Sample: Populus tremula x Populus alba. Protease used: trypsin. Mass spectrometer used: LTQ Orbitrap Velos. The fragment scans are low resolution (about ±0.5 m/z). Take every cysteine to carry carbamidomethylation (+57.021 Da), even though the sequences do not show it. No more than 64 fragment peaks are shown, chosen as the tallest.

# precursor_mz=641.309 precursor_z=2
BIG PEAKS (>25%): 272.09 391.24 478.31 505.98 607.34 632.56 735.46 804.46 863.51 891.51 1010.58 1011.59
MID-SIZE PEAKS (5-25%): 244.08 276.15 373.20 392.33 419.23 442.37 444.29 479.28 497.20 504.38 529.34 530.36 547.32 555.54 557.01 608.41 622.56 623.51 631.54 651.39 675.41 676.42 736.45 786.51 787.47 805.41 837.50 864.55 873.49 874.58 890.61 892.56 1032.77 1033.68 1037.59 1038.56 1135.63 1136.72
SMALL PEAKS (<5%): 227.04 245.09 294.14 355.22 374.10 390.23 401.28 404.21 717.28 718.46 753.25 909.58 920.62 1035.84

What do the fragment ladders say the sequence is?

With m/z 641.309 and charge 2+, the precursor has a neutral mass of 1280.603 Da.

y series | from C-terminus | start H2O + H+ (19.018):
y2 294.14: +275.12 = a gap that fits C(+57.02) + D, or F + K/Q, or K/Q + M(+15.99) (order open)
y3 391.24: +97.10 = P
y4 478.31: +87.07 = S
y5 607.34: +129.03 = E
y6 735.46: +128.12 = K/Q
y7 863.51: +128.05 = K/Q
y8 1010.58: +147.07 = F
Last y -> MH+ (whole peptide): 271.03 = a gap that fits D + R (order open)

b-ion ladder, read starting at the N-terminus, from a single proton (1.007):
b? 272.09: +271.08 = a gap that fits D + R (order open)
b? 419.23: +147.14 = F
b? 547.32: +128.09 = K/Q
b? 675.41: +128.09 = K/Q
b? 804.46: +129.05 = E
b? 891.51: +87.05 = S
b? 1135.63: +244.12 = a gap that fits D + E, or F + P, or L/I + M, or M(+15.99) + P (order open)
Between the last b ion and the whole peptide (MH+ - H2O): 127.97 = K/Q

Between the cleavages of b 1135.63 and y 294.14, by the precursor mass: 147.15 = F

Combined: [271.08]F(K/Q)(K/Q)ESPF(K/Q). These steps give only the mass of each gap.

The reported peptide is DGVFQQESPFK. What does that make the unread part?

271.08 = DGV (calculated 271.117)
Peptide mass: 1280.604 Da (calculated).

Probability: 99%
Ion assignments:
- 294.14: y2
- 391.24: y3
- 478.31: y4
- 607.34: y5
- 735.46: y6
- 863.51: y7
- 1010.58: y8
- 505.98: y8++
- 555.54: y9++
- 272.09: b3
- 419.23: b4
- 547.32: b5
- 675.41: b6
- 804.46: b7
- 891.51: b8
- 1135.63: b10
- 276.15: y2-H2O
- 373.20: y3-H2O
- 718.46: y6-NH3
- 401.28: b4-H2O
- 529.34: b5-H2O
- 530.36: b5-NH3
- 787.47: b7-NH3
- 873.49: b8-H2O
- 244.08: a3
- 632.56: precursor-H2O++
- 392.33: y3 M+1
- 479.28: y4 M+1
- 608.41: y5 M+1
- 676.42: b6 M+1
- 736.45: y6 M+1
- 805.41: b7 M+1
- 864.55: y7 M+1
- 874.58: b8-H2O M+1
- 892.56: b8 M+1
- 1011.59: y8 M+1
- 1136.72: b10 M+1